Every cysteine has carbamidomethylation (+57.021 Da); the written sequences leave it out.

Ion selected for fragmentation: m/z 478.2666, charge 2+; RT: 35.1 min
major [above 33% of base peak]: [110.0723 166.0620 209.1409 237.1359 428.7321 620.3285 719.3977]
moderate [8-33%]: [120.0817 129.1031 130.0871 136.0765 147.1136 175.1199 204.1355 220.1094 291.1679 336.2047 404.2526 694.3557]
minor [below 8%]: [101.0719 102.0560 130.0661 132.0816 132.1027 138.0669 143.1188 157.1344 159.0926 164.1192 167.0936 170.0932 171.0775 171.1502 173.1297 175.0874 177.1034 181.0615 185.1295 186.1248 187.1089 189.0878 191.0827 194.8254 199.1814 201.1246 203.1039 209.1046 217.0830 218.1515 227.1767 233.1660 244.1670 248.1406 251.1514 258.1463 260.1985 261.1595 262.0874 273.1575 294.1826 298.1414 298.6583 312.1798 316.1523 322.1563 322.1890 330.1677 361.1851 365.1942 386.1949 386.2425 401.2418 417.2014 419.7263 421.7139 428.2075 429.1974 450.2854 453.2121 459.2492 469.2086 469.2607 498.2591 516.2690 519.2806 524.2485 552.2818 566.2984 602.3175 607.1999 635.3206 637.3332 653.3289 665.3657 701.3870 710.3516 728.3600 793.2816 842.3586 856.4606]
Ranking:
1) VHVTDLSGK (99%)
Formula: C41H70N12O14 | Theoretical neutral mass: 954.5134 Da | Error: +5.4 ppm | Matched intensity: 68% | Protein match: Small ribosomal subunit protein uS11 (RPS14, P62263) | Protein's organism: Homo sapiens
Ion assignments: 237.1359 (b2+), 428.7321 (y8++), 719.3977 (y7+), 110.0723 (imm H), 620.3285 (y6+), 209.1409 (a2+), 129.1031 (y1-H2O+), 147.1136 (y1+), 291.1679 (y3+), 204.1355 (y2+), 336.2047 (b3+), 404.2526 (y4+), 130.0871 (y1-NH3+), 316.1523 (int. VTD), 453.2121 (int. HVTD), 519.2806 (y5+), 552.2818 (b5+), 186.1248 (y2-H2O+), 856.4606 (y8+), 187.1089 (y2-NH3+), 189.0878 (int. TD-CO), 419.7263 (y8-H2O++), 701.3870 (y7-H2O+), 201.1246 (int. VT), 665.3657 (b6+), 298.1414 (int. VTD-H2O), 273.1575 (y3-H2O+), 602.3175 (y6-H2O+), 330.1677 (int. TDL), 217.0830 (int. TD), 417.2014 (int. TDLS), 469.2607 (precursor-H2O++), 386.2425 (y4-H2O+), 173.1297 (int. VT-CO), 258.1463 (int. LSG)

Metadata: Derived from Homo sapiens. Sample conditions: material: saliva; clinical group: healthy; fraction: 1. Fragment ions were generated by HCD.